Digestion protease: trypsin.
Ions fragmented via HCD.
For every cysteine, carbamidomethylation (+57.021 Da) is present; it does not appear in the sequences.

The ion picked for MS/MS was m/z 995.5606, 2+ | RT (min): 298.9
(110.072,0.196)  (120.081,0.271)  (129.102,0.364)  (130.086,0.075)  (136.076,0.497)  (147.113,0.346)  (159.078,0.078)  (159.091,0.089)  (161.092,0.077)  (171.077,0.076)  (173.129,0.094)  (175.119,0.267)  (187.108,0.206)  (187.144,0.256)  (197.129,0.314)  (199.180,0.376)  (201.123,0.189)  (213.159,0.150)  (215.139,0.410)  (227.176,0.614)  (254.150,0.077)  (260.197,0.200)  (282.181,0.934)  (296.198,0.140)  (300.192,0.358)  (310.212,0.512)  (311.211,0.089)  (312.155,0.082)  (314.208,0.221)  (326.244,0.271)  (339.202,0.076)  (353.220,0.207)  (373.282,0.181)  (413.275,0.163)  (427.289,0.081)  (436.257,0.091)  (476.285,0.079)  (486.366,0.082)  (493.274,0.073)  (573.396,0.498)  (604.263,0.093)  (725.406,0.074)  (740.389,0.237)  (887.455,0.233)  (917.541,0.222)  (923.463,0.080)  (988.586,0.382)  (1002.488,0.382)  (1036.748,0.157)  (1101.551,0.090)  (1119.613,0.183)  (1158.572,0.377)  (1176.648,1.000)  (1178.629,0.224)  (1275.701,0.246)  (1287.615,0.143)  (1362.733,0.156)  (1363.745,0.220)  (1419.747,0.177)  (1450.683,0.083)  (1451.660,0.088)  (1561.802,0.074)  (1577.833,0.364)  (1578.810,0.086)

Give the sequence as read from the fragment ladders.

Converting the precursor at m/z 995.5606 (2+) to neutral mass gives 1989.107 Da.

y-ion series, C-terminus onward, starting at 19.018 (water plus a proton):
y1 147.113: +128.095 = K
y2 260.197: +113.084 = L/I
y3 373.282: +113.085 = L/I
y4 486.366: +113.084 = L/I
y5 573.396: +87.030 = S
y ion 917.541: +344.145 = an unassigned stretch
y ion 988.586: +71.045 = A
y ion 1119.613: +131.027 = M
y ion 1176.648: +57.035 = G
y ion 1275.701: +99.053 = V
y ion 1362.733: +87.032 = S
y ion 1419.747: +57.014 = G
y ion 1577.833: +158.086 = tentatively A + S, or G + T, order unknown
Remainder from the last y ion to MH+: 412.28 = an unassigned stretch

b series | from N-terminus | start H+ (1.007):
b2 187.108: +186.101 = tentatively S + V, order unknown
b3 300.192: +113.084 = L/I
b4 413.275: +113.083 = L/I

What the steps support is [186.101]LL[158.086]GSVGMA[344.145]SLLLK; they leave the rest open. Each L may be isoleucine.

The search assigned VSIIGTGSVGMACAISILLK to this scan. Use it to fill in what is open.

The gap of 186.101 is VS, calculated 186.100.
The gap of 158.086 is GT, calculated 158.069.
The gap of 344.145 is C(cam)AI, calculated 344.152.
The whole peptide comes to 1989.100 Da, against 1989.107 measured.

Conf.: 99%
Fragment ions: 147.113 -> y1 | 260.197 -> y2 | 373.282 -> y3 | 486.366 -> y4 | 573.396 -> y5 | 917.541 -> y8 | 988.586 -> y9 | 1119.613 -> y10 | 1176.648 -> y11 | 1275.701 -> y12 | 1362.733 -> y13 | 1419.747 -> y14 | 1577.833 -> y16 | 187.108 -> b2 | 300.192 -> b3 | 413.275 -> b4 | 129.102 -> y1-18 | 130.086 -> y1-17 | 282.181 -> b3-18 | 296.198 -> internal SII-18 | 314.208 -> internal SII | 427.289 -> internal ISIL | 1363.745 -> y13+i